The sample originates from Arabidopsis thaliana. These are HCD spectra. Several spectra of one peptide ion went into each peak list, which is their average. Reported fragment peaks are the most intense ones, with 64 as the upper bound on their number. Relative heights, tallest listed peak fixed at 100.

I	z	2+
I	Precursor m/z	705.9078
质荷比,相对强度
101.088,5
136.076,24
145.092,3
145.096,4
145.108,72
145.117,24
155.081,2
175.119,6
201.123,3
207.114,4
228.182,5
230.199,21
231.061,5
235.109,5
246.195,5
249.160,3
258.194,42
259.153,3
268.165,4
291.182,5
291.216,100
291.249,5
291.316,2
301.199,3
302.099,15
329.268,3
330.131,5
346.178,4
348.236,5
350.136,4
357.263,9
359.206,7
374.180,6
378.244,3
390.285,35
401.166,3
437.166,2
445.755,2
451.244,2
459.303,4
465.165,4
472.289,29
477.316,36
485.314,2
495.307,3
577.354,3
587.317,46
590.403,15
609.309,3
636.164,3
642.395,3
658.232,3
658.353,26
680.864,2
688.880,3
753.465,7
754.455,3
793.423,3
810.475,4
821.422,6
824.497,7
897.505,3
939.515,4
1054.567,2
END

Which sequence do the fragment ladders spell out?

The neutral mass of the precursor (m/z 705.9078, 2+) is 1409.801 Da.

y ions read from the C-terminal end; the starting point is water plus a proton (19.018):
y1 291.216: +272.198 = K(+144.10)
y2 390.285: +99.069 = V
y3 477.316: +87.031 = S
y4 590.403: +113.087 = L/I
y5 753.465: +163.062 = Y
y6 824.497: +71.032 = A
Subtract the last y ion from the whole peptide (MH+): 586.31 = an unread stretch

b series | from N-terminus | start H+ (1.007):
b1 258.194: +257.187 = L/I with the terminal +144.10
b2 357.263: +99.069 = V
b3 472.289: +115.026 = D
b4 587.317: +115.028 = D
b5 658.353: +71.036 = A
b6 821.422: +163.069 = Y

The matching peptide is [+144.1021]-LVDDAYLSVK[+144.1021]; 1409.801 Da is its calculated mass. Note that the steps do not separate L from I.

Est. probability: 99%
Ion assignments: imm. Y at 136.08 | tag ion at 145.11 | internal-LS at 201.12 | internal-AY-CO at 207.11 | a1 at 230.20 | internal-DD at 231.06 | internal-AY at 235.11 | b1 at 258.19 | y1 at 291.22 | internal-DDA at 302.10 | a2 at 329.27 | internal-VDD at 330.13 | internal-DAY at 350.14 | b2 at 357.26 | y2 at 390.29 | internal-VDDA at 401.17 | y3-H2O at 459.30 | internal-DDAY at 465.17 | b3 at 472.29 | y3 at 477.32 | b4 at 587.32 | y4 at 590.40 | b5 at 658.35 | y5 at 753.47 | a6 at 793.42 | b6 at 821.42 | y6 at 824.50